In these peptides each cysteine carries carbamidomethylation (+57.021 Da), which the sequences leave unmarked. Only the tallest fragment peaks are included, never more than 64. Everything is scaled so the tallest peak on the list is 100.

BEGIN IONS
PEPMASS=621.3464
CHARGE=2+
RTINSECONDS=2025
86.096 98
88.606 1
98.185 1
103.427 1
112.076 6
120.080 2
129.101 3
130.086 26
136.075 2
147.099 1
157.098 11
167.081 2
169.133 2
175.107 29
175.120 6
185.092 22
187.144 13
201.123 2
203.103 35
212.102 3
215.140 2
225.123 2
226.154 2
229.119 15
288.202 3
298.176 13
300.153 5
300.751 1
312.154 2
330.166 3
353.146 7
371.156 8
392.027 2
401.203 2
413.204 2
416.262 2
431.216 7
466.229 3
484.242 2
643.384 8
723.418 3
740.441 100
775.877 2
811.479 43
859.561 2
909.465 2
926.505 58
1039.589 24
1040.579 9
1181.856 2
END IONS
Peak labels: {"imm. L/I": 86.096, "a2": 175.107, "y1": 175.120, "b2-H2O": 185.092, "int(TI-CO)": 187.144, "int(ID-CO)": 201.123, "b2": 203.103, "int(PN)": 212.102, "int(TI)": 215.140, "int(ID)": 229.119, "y2": 288.202, "b3-H2O": 298.176, "int(IDA)": 300.153, "int(TID-H2O)": 312.154, "int(TID)": 330.166, "int(TIDA)": 401.203, "b4-H2O": 413.204, "y3": 416.262, "b4": 431.216, "b5-H2O": 484.242, "y5": 643.384, "y6-NH3": 723.418, "y6": 740.441, "y7": 811.479, "y8": 926.505, "y9": 1039.589}
Sequence: TTIDAPNLQLR
Confidence: very strong, 99%
Theoretical neutral mass: 1240.6776 Da | Precursor mass error: +0.6 ppm | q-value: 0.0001 | Precursor neutral mass: 1240.678 Da

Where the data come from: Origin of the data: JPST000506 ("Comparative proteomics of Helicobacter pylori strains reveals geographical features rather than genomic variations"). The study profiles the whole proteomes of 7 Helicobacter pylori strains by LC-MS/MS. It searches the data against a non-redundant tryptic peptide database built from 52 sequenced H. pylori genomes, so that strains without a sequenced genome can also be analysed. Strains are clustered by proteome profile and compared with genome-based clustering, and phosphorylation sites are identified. Recorded for this sample: organism: Helicobacter pylori. Protease for the digest: trypsin.